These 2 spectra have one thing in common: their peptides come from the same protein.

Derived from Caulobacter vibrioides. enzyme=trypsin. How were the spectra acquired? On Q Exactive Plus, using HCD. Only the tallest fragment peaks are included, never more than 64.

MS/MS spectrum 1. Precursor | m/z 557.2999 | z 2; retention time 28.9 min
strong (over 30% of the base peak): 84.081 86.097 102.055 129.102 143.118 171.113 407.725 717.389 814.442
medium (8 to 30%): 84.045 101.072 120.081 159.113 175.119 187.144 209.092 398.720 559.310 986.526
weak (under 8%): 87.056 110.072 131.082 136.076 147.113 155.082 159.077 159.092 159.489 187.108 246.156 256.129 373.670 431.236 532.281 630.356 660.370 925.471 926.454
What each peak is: {"y1+": 175.119, "y6+": 660.370, "y7+": 717.389, "y8+": 814.442, "y8++": 407.725, "b2+": 171.113, "y8-H2O++": 398.720, "y9-H2O+": 925.471, "y9-NH3+": 926.454, "a2+": 143.118, "int. GT-CO": 131.082, "int. PG": 155.082, "int. GT": 159.077, "int. PGT": 256.129, "imm. E-H2O": 84.045, "imm. L/I": 86.097, "imm. E": 102.055}
Sequence: GLEPGTGDVLR
Probability: 0.99

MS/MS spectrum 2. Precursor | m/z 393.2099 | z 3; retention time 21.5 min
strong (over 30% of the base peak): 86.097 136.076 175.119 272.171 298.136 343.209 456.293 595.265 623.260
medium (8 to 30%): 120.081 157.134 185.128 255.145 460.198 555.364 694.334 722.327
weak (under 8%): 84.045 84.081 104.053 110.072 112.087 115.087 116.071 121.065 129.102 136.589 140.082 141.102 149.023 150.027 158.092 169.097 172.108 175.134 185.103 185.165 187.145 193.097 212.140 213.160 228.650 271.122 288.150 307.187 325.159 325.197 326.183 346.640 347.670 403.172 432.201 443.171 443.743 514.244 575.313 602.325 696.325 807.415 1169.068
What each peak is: {"y1+": 175.119, "y2+": 272.171, "y2++": 136.589, "y3+": 343.209, "y3++": 172.108, "y4+": 456.293, "y4++": 228.650, "y5+": 555.364, "b2+": 288.150, "b3+": 403.172, "b4+": 460.198, "b5+": 623.260, "b6+": 722.327, "y1-NH3+": 158.092, "y2-NH3+": 255.145, "y3-H2O+": 325.197, "y3-NH3+": 326.183, "b2-NH3+": 271.122, "b4-NH3+": 443.171, "a4+": 432.201, "a5+": 595.265, "a6+": 694.334, "int. AP-CO": 141.102, "int. LA-CO": 157.134, "int. AP": 169.097, "int. LA": 185.128, "int. VL-CO": 185.165, "int. VL": 213.160, "imm. L/I": 86.097, "imm. M": 104.053, "imm. R-NH3": 112.087, "imm. Y": 136.076}
Sequence: MRDGYVLAPR
Probability: 0.99

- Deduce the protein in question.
  Methyltransferase (CCNA_01056, A0A0H3C6D5).

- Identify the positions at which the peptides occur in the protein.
  MRDGYVLAPR (185-194), GLEPGTGDVLR (210-220).

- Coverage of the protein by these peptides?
  Sequence coverage is 5% (21 of 435 residues).